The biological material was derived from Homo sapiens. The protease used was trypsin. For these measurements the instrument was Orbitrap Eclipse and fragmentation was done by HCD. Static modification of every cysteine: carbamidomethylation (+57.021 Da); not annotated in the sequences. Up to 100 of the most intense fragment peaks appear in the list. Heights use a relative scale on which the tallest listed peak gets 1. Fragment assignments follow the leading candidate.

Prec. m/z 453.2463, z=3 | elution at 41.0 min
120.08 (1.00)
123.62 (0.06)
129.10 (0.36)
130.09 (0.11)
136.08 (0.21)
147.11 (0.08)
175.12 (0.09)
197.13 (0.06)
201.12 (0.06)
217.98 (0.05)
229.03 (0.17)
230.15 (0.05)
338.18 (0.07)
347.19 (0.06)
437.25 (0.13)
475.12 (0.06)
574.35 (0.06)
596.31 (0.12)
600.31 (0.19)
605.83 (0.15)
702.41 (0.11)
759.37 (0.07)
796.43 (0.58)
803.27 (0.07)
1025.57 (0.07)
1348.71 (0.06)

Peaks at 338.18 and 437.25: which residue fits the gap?
They sit 99.07 apart, and that matches valine (V) (residue mass 99.07).

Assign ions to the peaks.
y1 175.12; y2 338.18; y3 437.25; y4 600.31; y6 796.43; y8 1025.57; y10++ 605.83; int. PV 197.13; int. TK 230.15; imm(F) 120.08; imm(Y) 136.08

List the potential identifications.
FGQTKPVYVYR
Confidence in the match: very strong

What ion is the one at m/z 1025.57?
At m/z 1025.57: y8, corresponding to the last 8 residues (TKPVYVYR), charge 1+.

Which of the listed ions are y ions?
y1, y2, y3, y4, y6, y8 and y10.